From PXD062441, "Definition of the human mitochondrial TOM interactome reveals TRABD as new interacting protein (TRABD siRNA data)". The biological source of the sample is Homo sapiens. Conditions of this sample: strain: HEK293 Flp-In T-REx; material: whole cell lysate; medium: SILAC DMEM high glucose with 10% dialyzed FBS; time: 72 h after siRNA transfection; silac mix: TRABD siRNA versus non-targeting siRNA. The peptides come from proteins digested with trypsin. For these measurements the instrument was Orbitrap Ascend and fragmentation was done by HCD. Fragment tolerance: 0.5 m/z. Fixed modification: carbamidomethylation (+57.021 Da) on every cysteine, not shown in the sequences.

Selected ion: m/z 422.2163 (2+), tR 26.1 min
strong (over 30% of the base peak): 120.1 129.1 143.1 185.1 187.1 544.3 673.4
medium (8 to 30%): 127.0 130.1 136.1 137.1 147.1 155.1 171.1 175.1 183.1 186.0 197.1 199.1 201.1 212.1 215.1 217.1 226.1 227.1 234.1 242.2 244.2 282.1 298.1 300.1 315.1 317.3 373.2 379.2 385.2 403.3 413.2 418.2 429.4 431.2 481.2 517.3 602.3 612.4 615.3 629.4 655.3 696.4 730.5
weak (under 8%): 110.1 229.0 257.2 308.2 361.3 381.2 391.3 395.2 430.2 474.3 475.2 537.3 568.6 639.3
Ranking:
* AVELMDR[+10.0083], 95%
PTMs: a heavy SILAC label on R7
Formula: C28[13C]6H60N6[15N]4O12S
Theoretical neutral mass: 842.4196 Da
Share of listed intensity explained: 37%
Cleavages seen: 4 of 6
Protein: Cytoskeleton-associated protein 5 (CKAP5, Q14008)
Position in protein: 626-632
Taxon: Homo sapiens
Interpreted peaks: 143.1 (a2), 171.1 (b2), 185.1 (y1), 282.1 (b3-H2O or y2-H2O), 300.1 (y2 or b3), 395.2 (b4-H2O), 431.2 (y3), 544.3 (y4), 655.3 (y5-H2O), 673.4 (y5)